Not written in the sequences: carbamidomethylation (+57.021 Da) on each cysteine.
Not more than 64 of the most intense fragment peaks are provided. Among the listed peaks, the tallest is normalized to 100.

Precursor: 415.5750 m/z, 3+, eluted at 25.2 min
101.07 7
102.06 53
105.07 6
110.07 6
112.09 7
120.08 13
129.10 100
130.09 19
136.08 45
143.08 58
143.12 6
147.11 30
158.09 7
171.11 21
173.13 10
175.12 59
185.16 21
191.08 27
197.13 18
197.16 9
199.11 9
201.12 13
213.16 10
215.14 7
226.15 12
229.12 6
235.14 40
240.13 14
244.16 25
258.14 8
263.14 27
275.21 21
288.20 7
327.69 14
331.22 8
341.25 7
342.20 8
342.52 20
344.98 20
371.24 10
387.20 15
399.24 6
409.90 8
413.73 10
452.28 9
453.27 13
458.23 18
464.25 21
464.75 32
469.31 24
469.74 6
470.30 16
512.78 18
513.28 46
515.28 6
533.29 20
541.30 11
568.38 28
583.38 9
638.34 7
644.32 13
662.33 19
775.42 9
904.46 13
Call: KLVELEEEKK (very high)
Molecular formula: C55H97N13O19
Calculated mass: 1243.7024 Da
Error: +0.6 ppm
Matched intensity: 31%
What each peak is:
- 102.06: E immonium
- 129.10: y1-H2O
- 130.09: y1-NH3
- 147.11: y1
- 258.14: y4-H2O(2+)
- 275.21: y2
- 341.25: b3
- 409.90: p-NH3(3+)
- 452.28: b4-H2O
- 453.27: b4-NH3
- 470.30: b4
- 515.28: y4-H2O
- 533.29: y4
- 583.38: b5
- 644.32: y5-H2O
- 662.33: y5
- 775.42: y6
- 904.46: y7

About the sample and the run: Sample species: Marchantia polymorpha. The sample: run type: fraction series; material: thallus with rhizoids; pooled conditions: Tak-1, Tak-2, Mpfer-1, Mpmri-1; extract: strong cation exchange fractionation; fraction: SCX fraction 8. The peptides come from proteins digested with trypsin. The mass spectrometer used was Q Exactive Plus, with HCD as the fragmentation method.